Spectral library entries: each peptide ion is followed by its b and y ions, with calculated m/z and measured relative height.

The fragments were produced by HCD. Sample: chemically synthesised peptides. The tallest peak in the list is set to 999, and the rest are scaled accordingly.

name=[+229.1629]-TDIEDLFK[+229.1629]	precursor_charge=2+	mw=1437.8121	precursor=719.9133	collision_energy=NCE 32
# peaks
331.218, 180 (b1)
376.276, 400 (y1)
446.245, 839 (b2)
523.344, 270 (y2)
559.329, 180 (b3)
636.428, 799 (y3)
688.371, 230 (b4)
751.455, 250 (y4)
803.398, 999 (b5)
880.498, 240 (y5)
916.482, 260 (b6)
993.582, 430 (y6)
1063.551, 180 (b7)
1108.609, 180 (y7)

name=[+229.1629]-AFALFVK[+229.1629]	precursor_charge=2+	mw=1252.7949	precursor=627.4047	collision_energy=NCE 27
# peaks
301.207, 959 (b1)
376.276, 959 (y1)
448.276, 569 (b2)
475.344, 639 (y2)
519.313, 769 (b3)
622.413, 999 (y3)
632.397, 919 (b4)
735.497, 500 (y4)
779.465, 440 (b5)
806.534, 380 (y5)
878.534, 350 (b6)
953.602, 410 (y6)

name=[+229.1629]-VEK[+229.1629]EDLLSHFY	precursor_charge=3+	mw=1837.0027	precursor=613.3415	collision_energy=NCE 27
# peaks
182.081, 20 (y1)
329.150, 190 (y2)
329.239, 10 (b1)
458.281, 20 (b2)
466.208, 60 (y3)
472.794, 20 (b4++)
530.308, 200 (b5++)
553.241, 30 (y4)
586.850, 110 (b6++)
643.392, 310 (b7++)
686.908, 999 (b8++)
690.872, 10 (y9++)
755.438, 579 (b9++)
779.409, 40 (y6)
1372.809, 20 (b8)

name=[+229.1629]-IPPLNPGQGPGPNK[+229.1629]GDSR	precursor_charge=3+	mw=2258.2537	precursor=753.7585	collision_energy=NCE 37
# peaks
175.119, 50 (y1)
262.151, 759 (y2)
343.254, 999 (b1)
434.199, 30 (y4)
440.307, 40 (b2)
501.780, 20 (y7++)
578.817, 80 (y9++)
607.328, 120 (y10++)
650.444, 70 (b4)
671.357, 30 (y11++)
699.868, 30 (y12++)
748.394, 400 (y13++)
764.487, 180 (b5)
791.457, 10 (y5)
805.416, 100 (y14++)
861.958, 50 (y15++)
910.484, 180 (y16++)
918.561, 10 (b7)
959.011, 839 (y17++)
999.562, 70 (b16++)
1002.553, 30 (y7)
1046.620, 20 (b8)
1059.574, 10 (y8)
1103.641, 10 (b9)
1156.627, 50 (y9)
1213.649, 80 (y10)
1341.707, 20 (y11)
1398.729, 10 (y12)
1495.781, 60 (y13)

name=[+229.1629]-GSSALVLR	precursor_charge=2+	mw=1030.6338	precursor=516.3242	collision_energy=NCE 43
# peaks
175.119, 929 (y1)
287.192, 60 (b1)
288.203, 100 (y2)
374.224, 60 (b2)
387.271, 40 (y3)
461.256, 210 (b3)
500.355, 30 (y4)
532.293, 999 (b4)
571.393, 40 (y5)
645.377, 949 (b5)
658.425, 40 (y6)
744.445, 270 (b6)
745.457, 120 (y7)

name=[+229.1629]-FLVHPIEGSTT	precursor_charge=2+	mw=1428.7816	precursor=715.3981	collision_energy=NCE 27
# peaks
221.113, 20 (y2)
377.239, 20 (b1)
412.255, 80 (b5++)
468.797, 280 (b6++)
490.323, 70 (b2)
494.209, 90 (y5)
533.318, 549 (b7++)
561.829, 310 (b8++)
589.391, 320 (b3)
605.345, 270 (b9++)
607.293, 10 (y6)
655.869, 210 (b10++)
704.346, 509 (y7)
726.450, 999 (b4)
823.503, 10 (b5)
841.405, 50 (y8)
936.587, 170 (b6)
940.473, 10 (y9)
1065.629, 30 (b7)
1122.651, 20 (b8)

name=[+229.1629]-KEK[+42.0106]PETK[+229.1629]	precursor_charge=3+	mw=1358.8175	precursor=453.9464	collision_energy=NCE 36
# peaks
329.210, 210 (b3++)
352.213, 350 (y4++)
376.276, 480 (y1)
437.266, 20 (y5++)
477.323, 899 (y2)
487.308, 629 (b2)
606.366, 440 (y3)
657.413, 410 (b3)
703.419, 999 (y4)

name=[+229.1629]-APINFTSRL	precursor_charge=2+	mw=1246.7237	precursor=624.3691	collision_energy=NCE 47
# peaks
132.102, 20 (y1)
288.203, 60 (y2)
301.207, 999 (b1)
375.235, 60 (y3)
398.260, 200 (b2)
476.283, 40 (y4)
511.344, 330 (b3)
558.822, 10 (b8++)
623.351, 50 (y5)
625.387, 500 (b4)
737.394, 110 (y6)
772.456, 60 (b5)
850.478, 30 (y7)
947.531, 90 (y8)